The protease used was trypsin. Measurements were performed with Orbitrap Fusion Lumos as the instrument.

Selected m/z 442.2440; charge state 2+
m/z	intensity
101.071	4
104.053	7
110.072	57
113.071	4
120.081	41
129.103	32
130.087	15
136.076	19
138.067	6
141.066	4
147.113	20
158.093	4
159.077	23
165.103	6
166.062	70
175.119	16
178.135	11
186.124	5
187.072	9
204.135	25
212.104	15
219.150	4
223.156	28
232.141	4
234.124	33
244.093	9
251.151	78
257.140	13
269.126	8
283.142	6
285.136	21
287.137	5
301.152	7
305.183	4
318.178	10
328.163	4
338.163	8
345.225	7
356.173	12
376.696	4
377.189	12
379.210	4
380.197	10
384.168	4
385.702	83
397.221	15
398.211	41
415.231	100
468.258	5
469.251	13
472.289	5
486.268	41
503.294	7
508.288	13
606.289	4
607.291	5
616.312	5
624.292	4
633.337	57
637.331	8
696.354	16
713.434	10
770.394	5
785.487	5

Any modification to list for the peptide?
No, there is none to report.

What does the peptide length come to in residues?
It has 8 residues.

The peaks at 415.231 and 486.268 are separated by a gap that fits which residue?
They sit 71.037 apart, and that matches alanine (A) (residue mass 71.037).

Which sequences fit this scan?
IHFAPNGK (prob. 0.99)

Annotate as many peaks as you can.
147.113 [y1 +K], 204.135 [y2 +G], 318.178 [y3 +N], 415.231 [y4 +P], 486.268 [y5 +A], 633.337 [y6 +F], 770.394 [y7 +H], 385.702 [y7++], 251.151 [b2 +IH], 129.103 [y1-H2O], 130.087 [y1-NH3], 186.124 [y2-H2O], 301.152 [y3-NH3], 397.221 [y4-H2O], 616.312 [y6-NH3], 377.189 [y7-NH3++], 223.156 [a2], 212.104 [internal PN], 257.140 [internal HF-CO], 269.126 [internal PNG], 283.142 [internal APN], 285.136 [internal HF], 356.173 [internal HFA], 110.072 [H immonium], 120.081 [F immonium]

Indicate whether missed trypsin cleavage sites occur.
No site was missed.

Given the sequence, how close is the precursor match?
The mass error is +2.6 ppm, as the calculated m/z is 442.2429.

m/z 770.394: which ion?
The m/z 770.394 peak is y7, meaning the last 7 residues (HFAPNGK), charge 1+.